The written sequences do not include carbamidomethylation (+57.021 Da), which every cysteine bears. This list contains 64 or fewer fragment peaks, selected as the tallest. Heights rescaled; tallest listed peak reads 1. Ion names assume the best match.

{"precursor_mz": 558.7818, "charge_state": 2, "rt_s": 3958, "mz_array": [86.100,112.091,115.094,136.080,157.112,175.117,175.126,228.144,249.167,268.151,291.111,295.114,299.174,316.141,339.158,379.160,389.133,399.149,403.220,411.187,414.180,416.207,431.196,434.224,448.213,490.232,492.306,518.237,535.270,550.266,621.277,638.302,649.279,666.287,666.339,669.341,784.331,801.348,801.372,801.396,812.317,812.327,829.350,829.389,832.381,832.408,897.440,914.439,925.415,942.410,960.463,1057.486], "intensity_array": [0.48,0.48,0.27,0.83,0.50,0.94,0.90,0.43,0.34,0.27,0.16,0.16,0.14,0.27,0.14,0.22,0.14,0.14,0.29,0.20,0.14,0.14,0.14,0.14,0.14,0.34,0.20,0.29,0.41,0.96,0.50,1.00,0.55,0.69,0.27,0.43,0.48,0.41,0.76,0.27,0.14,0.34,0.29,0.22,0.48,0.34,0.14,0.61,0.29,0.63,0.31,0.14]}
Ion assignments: 157.112 [y_1-H2O], 175.117 [y_1], 268.151 [b_2-NH3], 379.160 [int(QYS)], 431.196 [b_3-NH3], 434.224 [y_3-NH3], 448.213 [b_3], 518.237 [b_4-NH3], 535.270 [b_4], 550.266 [p-NH3^2], 638.302 [a_5], 649.279 [b_5-NH3], 666.287 [b_5], 669.341 [y_5], 801.372 [a_6], 812.327 [b_6-NH3], 829.350 [b_6], 832.408 [y_6], 925.415 [b_7-NH3], 960.463 [y_7]
Suggested sequence: RQYSMYLR
Confidence: 0.99
Calculated mass: 1115.5546 Da; Precursor mass error: -5.0 ppm; Precursor neutral mass: 1115.549 Da; Stretches of unproven order: none

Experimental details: The sample: organism: Helicobacter pylori. Enzymatic digestion was performed using trypsin.